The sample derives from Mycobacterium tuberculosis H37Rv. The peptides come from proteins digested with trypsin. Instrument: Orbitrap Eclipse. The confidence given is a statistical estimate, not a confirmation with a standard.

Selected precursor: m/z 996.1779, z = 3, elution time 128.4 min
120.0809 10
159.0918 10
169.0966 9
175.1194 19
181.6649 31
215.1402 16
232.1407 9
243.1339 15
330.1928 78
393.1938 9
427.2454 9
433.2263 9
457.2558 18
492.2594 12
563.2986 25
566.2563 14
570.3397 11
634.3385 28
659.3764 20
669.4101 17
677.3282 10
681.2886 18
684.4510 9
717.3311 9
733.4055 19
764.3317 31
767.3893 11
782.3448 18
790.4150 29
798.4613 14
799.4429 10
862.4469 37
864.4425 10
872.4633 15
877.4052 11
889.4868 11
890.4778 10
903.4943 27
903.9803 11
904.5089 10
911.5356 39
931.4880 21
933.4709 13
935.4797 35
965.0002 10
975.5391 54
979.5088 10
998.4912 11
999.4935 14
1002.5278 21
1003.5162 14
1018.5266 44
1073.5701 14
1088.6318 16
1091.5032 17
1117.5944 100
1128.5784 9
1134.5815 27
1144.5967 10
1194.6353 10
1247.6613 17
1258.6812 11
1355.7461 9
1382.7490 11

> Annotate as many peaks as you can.
y_1+ +R: 175.12
y_3+ +M[Oxidation]A: 393.19
y_4+ +V: 492.26
y_5+ +A: 563.30
y_6+ +A: 634.34
y_7+ +V: 733.41
y_8+ +E: 862.45
y_9+ +I: 975.54
y_10+ +I: 1088.63
y_18++: 935.48
b_6+: 677.33
b_7+ +L: 790.42
b_8+ +V: 889.49
b_9+ +E: 1018.53
b_10+ +V: 1117.59
b_13+ +PPA: 1382.75
y_6-CH4SO+: 570.34
y_7-CH4SO+: 669.41
y_9-CH4SO+: 911.54
internal-PPANAD: 566.26

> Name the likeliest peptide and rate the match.
DVLPDHLVEVPPANADDTIIEVAAVM[Oxidation]AR
Est. probability: 99%

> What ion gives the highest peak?
Ion: b_10+. m/z: 1117.5944. Corresponds to the first 10 residues (DVLPDHLVEV), charge 1+.

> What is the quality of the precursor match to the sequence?
The calculated m/z equals 996.1779; accordingly, the error equals 0.0 ppm.

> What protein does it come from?
Conserved protein (Rv2683, I6X540), residues 108 to 135.